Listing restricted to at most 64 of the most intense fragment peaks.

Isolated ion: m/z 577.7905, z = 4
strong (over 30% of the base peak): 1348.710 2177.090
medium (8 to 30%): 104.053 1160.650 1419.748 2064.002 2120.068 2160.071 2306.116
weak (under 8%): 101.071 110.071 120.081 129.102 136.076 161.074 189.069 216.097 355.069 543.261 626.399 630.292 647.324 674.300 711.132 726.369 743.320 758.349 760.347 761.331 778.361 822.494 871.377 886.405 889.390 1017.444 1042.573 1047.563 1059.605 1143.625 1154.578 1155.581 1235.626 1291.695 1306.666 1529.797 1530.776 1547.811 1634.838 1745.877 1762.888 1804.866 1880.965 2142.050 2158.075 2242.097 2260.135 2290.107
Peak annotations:
626.399	y5
1059.605	y9
1160.650	y10 +T
1291.695	y11 +M
1348.710	y12 +G
1419.748	y13 +A
1547.811	y14 +Q
1634.838	y15 +S
1762.888	y17 +GA
2120.068	y20 +SNR
2177.090	y21 +G
726.369	y21(3+)
189.069	b2 +MG
674.300	b7
761.331	b8 +S
889.390	b9 +Q
1017.444	b11 +AG
822.494	y7-NH3
1042.573	y9-NH3
1143.625	y10-NH3
1529.797	y14-H2O
1530.776	y14-NH3
1745.877	y17-NH3
2160.071	y21-NH3
743.320	b8-H2O
871.377	b9-H2O
161.074	a2
216.097	int(SQ)
101.071	immonium Q
104.053	immonium M
136.076	immonium Y
Possible identities:
- MGSNRGASQAGMTGYGRPRQII	99%
Modified residues: none; Molecular formula: C94H158N34O30S2; Calculated mass: 2307.1325 Da; Precursor error: +0.2 ppm; Matched intensity: 79%; Cleavages seen: 11 of 21; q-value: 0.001; Residues whose order the peaks leave open: S3-R5, G6-A7, G14-R17, P18-I22

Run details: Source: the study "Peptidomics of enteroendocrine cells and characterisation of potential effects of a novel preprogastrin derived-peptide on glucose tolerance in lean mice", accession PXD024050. Species: Mus musculus. Peptidomics of mouse enteroendocrine cells (FACS-purified NeuroD1/YFP-positive cells), gastrointestinal tissue and primary intestinal culture supernatants to identify novel gut-derived peptides. Designs include regional comparison along the gut, basal versus forskolin/IBMX/glucose-stimulated secretion, and lean versus high fat diet-fed mice. Selected candidate peptides were then tested in vivo for effects on glucose tolerance. The workflow contained no protease digestion step. Instrument = Q Exactive.